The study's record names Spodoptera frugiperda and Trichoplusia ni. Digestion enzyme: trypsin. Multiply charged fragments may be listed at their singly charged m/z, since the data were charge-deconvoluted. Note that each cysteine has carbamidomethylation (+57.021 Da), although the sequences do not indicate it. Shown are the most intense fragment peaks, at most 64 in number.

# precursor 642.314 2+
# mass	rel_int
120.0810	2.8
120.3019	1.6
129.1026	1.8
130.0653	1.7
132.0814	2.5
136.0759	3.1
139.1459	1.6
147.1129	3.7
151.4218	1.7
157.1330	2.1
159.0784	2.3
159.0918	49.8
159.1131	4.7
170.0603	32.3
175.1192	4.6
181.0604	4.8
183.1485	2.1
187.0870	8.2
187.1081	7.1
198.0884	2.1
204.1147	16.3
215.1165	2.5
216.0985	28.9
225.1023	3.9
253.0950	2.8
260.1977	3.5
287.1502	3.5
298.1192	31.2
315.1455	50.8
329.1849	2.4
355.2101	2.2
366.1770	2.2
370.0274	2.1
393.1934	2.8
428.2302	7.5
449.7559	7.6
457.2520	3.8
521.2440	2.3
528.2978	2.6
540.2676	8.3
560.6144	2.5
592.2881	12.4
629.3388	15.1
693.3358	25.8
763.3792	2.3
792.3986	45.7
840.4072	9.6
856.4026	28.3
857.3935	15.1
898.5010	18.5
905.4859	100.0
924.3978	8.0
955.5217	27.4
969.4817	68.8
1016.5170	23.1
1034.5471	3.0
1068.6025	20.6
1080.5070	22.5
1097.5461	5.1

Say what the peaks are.
y_1 175.1192; y_3 393.1934; y_5 592.2881; y_6 693.3358; y_7 856.4026; y_8 969.4817; y_9 1097.5461; b_2 315.1455; b_3 428.2302; b_6 763.3792; y_4-CH4SO 457.2520; y_6-CH4SO 629.3388; y_7-CH4SO 792.3986; y_8-CH4SO 905.4859; y_9-NH3 1080.5070; y_9-H2O 2+ 540.2676; b_2-NH3 298.1192; a_2 287.1502; immonium Y 136.0759; immonium W 159.0918

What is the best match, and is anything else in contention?
1) WQLYTAQAM[Oxidation]R (99%)

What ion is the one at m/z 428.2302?
m/z: 428.2302 | Ion: b_3 | Description: the first 3 residues (WQL), charge 1+

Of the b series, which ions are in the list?
b2, b3 and b6.

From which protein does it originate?
SFRICE_027297 (SFRICE_027297, A0A2H1VG74, Spodoptera frugiperda), residues 398 to 407; the same sequence is also encoded elsewhere (other genes: 2).